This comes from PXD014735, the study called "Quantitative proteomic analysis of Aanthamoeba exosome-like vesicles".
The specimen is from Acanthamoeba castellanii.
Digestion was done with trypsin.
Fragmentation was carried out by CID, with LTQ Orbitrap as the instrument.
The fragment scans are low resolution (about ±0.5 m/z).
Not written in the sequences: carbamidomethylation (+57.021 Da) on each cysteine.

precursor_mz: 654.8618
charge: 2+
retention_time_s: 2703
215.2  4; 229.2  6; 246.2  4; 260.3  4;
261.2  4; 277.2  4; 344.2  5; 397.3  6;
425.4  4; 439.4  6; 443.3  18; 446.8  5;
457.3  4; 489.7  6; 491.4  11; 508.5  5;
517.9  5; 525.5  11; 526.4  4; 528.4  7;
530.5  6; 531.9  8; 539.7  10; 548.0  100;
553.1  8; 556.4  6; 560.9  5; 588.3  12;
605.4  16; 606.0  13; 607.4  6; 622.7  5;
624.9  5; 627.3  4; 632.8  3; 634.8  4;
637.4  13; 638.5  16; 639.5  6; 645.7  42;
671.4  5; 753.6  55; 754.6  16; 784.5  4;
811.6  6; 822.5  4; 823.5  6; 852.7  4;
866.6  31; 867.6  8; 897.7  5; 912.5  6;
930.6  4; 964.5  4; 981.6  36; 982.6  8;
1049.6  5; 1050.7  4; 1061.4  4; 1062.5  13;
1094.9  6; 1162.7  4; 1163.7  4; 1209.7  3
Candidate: VDIDIDIQHLK [firm]
Precursor error: +0.4 ppm | Matched intensity: 69% | Bond coverage: 10 of 10 | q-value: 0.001 | Peptide ends: one end was not made by the enzyme | Residues whose order the peaks leave open: none
What each peak is: y9++ (548.0); y6 (753.6); parent-H2O++ (645.7); y8 (981.6); y7 (866.6); b4 (443.3); y5 (638.5); y10++ (605.4); y6 isotope (754.6); y8++ (491.4); y4 (525.5); y8 isotope (982.6); y7 isotope (867.6); a5 (528.4); y3 (397.3); y9 (1094.9); y5 isotope (639.5); b8 (912.5); b5 (556.4); y4-NH3 (508.5); b9 (1049.6); b6 (671.4); b9 isotope (1050.7); y4 isotope (526.4); b2 (215.2); b7 (784.5); y8-NH3 (964.5); b10 (1162.7); y2 (260.3); y10 (1209.7)